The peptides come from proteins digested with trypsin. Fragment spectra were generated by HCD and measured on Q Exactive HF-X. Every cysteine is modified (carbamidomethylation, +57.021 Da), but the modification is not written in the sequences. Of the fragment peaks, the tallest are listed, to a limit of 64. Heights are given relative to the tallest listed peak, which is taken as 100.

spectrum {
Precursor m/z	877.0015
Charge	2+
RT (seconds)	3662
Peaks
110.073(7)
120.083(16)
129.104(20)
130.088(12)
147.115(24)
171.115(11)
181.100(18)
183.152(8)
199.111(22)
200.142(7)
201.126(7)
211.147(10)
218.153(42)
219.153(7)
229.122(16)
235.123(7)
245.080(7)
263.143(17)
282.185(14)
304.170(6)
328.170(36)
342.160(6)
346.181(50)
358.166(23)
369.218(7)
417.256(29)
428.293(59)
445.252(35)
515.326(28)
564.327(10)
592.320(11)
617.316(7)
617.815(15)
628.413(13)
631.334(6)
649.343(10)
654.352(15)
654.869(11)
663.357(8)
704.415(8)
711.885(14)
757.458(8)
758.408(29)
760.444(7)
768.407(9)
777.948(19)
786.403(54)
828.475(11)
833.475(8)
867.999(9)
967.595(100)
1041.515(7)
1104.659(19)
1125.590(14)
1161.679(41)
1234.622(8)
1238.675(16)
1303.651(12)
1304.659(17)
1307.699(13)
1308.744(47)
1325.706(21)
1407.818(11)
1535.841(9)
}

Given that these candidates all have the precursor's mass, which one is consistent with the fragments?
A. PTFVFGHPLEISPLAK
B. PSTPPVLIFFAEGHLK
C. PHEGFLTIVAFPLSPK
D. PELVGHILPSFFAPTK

Answer A: PTFVFGHPLEISPLAK.

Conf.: 0.99
Annotated peaks:
147.115 → y1
218.153 → y2
428.293 → y4
515.326 → y5
628.413 → y6
757.458 → y7
967.595 → y9
1104.659 → y10
1161.679 → y11
1308.744 → y12
1407.818 → y13
704.415 → y13++
777.948 → y14++
828.475 → y15++
199.111 → b2
346.181 → b3
445.252 → b4
592.320 → b5
649.343 → b6
786.403 → b7
1125.590 → b10
1238.675 → b11
1325.706 → b12
663.357 → b12++
711.885 → b13++
1535.841 → b14
129.104 → y1-H2O
130.088 → y1-NH3
200.142 → y2-H2O
201.126 → y2-NH3
181.100 → b2-H2O
328.170 → b3-H2O
631.334 → b6-H2O
1307.699 → b12-H2O
654.352 → b12-H2O++
171.115 → a2
417.256 → a4
564.327 → a5
758.408 → a7
867.999 → p-H2O++
183.152 → int PL-CO
211.147 → int PL
235.123 → int HP
282.185 → int PLA
304.170 → int VFG
342.160 → int FGH
369.218 → int SPLA
110.073 → immonium H
120.083 → immonium F